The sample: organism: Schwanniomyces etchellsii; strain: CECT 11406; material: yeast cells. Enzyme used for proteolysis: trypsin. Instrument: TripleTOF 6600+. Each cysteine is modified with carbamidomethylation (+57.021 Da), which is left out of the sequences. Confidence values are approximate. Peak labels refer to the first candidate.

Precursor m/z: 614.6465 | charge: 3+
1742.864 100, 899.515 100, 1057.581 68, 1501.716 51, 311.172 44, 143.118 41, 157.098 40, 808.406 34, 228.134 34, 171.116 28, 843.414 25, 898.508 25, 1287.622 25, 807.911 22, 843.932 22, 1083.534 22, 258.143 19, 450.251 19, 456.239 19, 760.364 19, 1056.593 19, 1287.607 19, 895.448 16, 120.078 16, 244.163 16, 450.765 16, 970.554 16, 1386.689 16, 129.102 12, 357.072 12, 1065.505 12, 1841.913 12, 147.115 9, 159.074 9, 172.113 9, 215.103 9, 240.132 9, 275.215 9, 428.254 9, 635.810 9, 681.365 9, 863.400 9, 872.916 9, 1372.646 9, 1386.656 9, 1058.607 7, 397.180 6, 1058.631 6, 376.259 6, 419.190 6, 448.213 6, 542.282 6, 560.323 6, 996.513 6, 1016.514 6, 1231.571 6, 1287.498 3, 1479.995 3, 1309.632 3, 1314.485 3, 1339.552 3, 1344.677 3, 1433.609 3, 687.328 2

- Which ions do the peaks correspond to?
  y1 +K 147.12, y3 +TK 376.26, y7 895.45, y8 +T 996.51, y9 +S 1083.53, y11 +GF 1287.62, y12 +V 1386.69, y13 +D 1501.72, y14++ +L 807.91, y15++ +A 843.41, y16 +G 1742.86, b2 +VG 157.10, b3 +A 228.13, b5 +LD 456.24, y9-H2O 1065.51, y11-NH3++ 635.81, a2 129.10, a5 428.25, internal DVGF 419.19, immonium F 120.08, y14++ M+1 808.41

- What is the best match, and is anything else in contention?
  VGALDVGFSTFNEETKK
Certainty: near certain, 99%

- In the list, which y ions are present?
  y1, y3, y7, y8, y9, y11, y12, y13, y14, y15 and y16.

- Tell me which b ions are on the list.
  b2, b3 and b5.

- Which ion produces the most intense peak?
  The ion at m/z 1742.864 is y16, corresponding to the last 16 residues (GALDVGFSTFNEETKK), charge 1+.

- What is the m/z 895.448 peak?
  At m/z 895.448: y7, corresponding to the last 7 residues (FNEETKK), charge 1+.